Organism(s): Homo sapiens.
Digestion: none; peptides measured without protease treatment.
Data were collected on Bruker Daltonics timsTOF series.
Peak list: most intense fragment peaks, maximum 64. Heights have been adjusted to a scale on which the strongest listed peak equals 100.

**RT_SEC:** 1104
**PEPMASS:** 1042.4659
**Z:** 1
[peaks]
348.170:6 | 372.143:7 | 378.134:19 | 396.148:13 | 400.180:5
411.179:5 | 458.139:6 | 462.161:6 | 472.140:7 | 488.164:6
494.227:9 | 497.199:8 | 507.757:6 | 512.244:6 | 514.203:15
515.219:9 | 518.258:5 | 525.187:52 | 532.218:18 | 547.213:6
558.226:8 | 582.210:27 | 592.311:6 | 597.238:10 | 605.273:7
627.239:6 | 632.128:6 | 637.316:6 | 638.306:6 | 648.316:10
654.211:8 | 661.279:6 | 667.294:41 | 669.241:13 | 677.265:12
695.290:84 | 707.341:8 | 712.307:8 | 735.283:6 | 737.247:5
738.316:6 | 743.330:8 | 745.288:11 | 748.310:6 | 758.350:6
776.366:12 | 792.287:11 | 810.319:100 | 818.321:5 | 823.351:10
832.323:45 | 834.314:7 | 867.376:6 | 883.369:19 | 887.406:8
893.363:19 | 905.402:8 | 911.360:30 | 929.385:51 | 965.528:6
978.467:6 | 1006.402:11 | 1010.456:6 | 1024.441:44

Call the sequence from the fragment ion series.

Since the precursor at m/z 1042.4659 has charge 1+, its neutral mass is 1041.459 Da.

y ladder as read from the C-terminus, with water plus a proton (19.018) as the base:
y 348.170: +329.152 = a gap, left open
y 776.366: +428.196 = a gap, left open
y 905.402: +129.036 = E
Beyond the last y ion, up to the whole peptide (MH+): 137.06 = H

The b ladder begins at 1.007 (a proton) and is read from the N-terminus:
b 396.148: +395.141 = a gap, left open
b 525.187: +129.039 = E
b 582.210: +57.023 = G
b 695.290: +113.080 = L/I
b 810.319: +115.029 = D
b 911.360: +101.041 = T
Final b -> MH+ less water: 113.10 = L/I

Given the precursor mass, the b ion at 396.148 and the y ion at 776.366 break bonds that are 129.04 apart: E

We match the spectrum to HEEEGIDTL, calculated mass 1041.461 Da. These steps cannot tell L from I.

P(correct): 99%
Assignments:
| m/z | ion |
|---|---|
| 348.170 | y_3 |
| 396.148 | b_3 |
| 497.199 | a_4 |
| 525.187 | b_4 |
| 582.210 | b_5 |
| 667.294 | a_6 |
| 695.290 | b_6 |
| 758.350 | y_7-H2O |
| 776.366 | y_7 |
| 810.319 | b_7 |
| 883.369 | a_8 |
| 887.406 | y_8-H2O |
| 893.363 | b_8-H2O |
| 905.402 | y_8 |
| 911.360 | b_8 |
| 1024.441 | precursor-H2O |